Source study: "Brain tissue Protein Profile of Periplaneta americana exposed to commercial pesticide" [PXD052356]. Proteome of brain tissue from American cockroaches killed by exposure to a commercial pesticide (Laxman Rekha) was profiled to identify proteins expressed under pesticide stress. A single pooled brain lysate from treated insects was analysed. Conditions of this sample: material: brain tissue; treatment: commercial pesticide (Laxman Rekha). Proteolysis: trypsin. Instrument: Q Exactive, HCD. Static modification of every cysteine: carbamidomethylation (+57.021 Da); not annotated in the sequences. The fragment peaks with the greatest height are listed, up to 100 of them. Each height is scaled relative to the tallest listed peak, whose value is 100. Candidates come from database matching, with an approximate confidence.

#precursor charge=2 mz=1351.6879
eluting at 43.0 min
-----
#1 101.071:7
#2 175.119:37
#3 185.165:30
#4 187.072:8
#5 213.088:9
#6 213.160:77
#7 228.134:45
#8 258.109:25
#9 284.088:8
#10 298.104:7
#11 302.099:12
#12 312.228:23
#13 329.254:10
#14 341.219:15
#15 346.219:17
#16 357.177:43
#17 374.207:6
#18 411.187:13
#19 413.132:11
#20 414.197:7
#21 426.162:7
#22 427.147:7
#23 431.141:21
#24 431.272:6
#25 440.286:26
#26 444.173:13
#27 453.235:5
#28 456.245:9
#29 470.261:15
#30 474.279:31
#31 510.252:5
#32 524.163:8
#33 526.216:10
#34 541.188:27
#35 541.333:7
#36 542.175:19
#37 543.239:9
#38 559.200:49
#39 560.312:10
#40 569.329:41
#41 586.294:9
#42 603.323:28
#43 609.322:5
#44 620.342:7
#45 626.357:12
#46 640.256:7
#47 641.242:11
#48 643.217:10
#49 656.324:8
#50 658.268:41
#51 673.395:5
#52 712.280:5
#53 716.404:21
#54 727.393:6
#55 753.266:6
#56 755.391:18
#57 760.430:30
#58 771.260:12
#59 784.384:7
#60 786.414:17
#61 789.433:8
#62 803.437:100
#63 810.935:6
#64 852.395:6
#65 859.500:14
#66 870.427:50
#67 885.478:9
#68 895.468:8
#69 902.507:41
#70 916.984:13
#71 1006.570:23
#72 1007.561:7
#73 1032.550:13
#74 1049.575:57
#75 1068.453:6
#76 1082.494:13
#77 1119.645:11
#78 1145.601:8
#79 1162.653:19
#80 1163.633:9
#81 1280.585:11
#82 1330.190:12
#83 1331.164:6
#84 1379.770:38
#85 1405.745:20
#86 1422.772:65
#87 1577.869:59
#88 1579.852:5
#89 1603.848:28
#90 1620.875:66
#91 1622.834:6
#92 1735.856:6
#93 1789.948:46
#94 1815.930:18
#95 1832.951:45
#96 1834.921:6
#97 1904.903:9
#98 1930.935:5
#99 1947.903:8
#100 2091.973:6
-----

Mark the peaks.
Q immonium	101.071
y1	175.119
a2	185.165
internal EG	187.072
internal DP	213.088
b2	213.160
internal VQ	228.134
internal QE	258.109
internal GED-H2O	284.088
internal GED	302.099
b3	312.228
internal IVQ	341.219
y2	346.219
internal VQE	357.177
internal PYL	374.207
internal PDPT	411.187
internal VQEG	414.197
internal EGED	431.141
b4	440.286
internal QEGE	444.173
internal IVQE	470.261
y3	474.279
a5	541.333
b5	569.329
y4-NH3	586.294
y4	603.323
b6-NH3	609.322
internal PYLFV	620.342
b6	626.357
y5	716.404
b7	755.391
y6-NH3	786.414
y6	803.437
y13++	810.935
b8	870.427
y7-NH3	885.478
y7	902.507
y15++	916.984
y8-NH3	1032.550
y8	1049.575
b10	1082.494
y9	1162.653
y11-NH3	1405.745
y11	1422.772
y13-NH3	1603.848
y13	1620.875
y15-NH3	1815.930
y15	1832.951

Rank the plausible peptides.
VIVQEGEDPDPTPYLFVSLEQK[Carbamyl]R
Conf.: high

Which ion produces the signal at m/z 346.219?
The ion y2 gives the peak at m/z 346.219; it corresponds to the last 2 residues (KR), charge 1+.

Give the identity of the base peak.
The ion y6 gives the peak at m/z 803.437; it corresponds to the last 6 residues (SLEQKR), charge 1+.

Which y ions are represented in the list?
y1, y2, y3, y4, y5, y6, y7, y8, y9, y11, y13 and y15.

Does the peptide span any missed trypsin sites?
None present.